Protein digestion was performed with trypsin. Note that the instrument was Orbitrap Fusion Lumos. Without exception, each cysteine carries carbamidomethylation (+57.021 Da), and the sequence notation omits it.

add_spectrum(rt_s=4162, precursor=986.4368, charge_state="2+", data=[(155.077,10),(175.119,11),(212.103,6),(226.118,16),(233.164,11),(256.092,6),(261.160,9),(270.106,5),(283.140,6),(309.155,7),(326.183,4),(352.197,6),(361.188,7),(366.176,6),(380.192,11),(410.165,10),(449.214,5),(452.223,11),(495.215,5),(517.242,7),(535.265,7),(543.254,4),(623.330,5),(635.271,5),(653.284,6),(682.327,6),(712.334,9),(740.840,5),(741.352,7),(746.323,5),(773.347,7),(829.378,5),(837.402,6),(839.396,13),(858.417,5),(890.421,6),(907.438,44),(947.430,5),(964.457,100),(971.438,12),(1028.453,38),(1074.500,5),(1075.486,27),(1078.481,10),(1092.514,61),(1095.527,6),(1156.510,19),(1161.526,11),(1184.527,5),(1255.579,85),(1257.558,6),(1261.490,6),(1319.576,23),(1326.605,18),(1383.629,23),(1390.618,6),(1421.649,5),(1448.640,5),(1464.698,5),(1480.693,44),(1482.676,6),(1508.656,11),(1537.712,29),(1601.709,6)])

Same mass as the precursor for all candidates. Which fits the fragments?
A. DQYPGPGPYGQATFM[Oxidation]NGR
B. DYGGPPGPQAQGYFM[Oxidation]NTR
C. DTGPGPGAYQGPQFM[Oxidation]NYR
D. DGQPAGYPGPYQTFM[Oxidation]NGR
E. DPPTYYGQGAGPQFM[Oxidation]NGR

It is C, DTGPGPGAYQGPQFM[Oxidation]NYR.

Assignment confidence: very strong, 99%
Matched peaks: y1 at 175.119, b3-H2O at 256.092, b5-H2O at 410.165, y3 at 452.223, b8-H2O at 635.271, b8 at 653.284, y5-CH4SO at 682.327, y5 at 746.323, y7-CH4SO at 907.438, y8-CH4SO at 964.457, y7 at 971.438, y8 at 1028.453, y9-CH4SO at 1092.514, y9 at 1156.510, y10-CH4SO at 1255.579, y10 at 1319.576, y12-CH4SO at 1383.629, y11 at 1390.618, y13-CH4SO at 1480.693, y14-CH4SO at 1537.712, y14 at 1601.709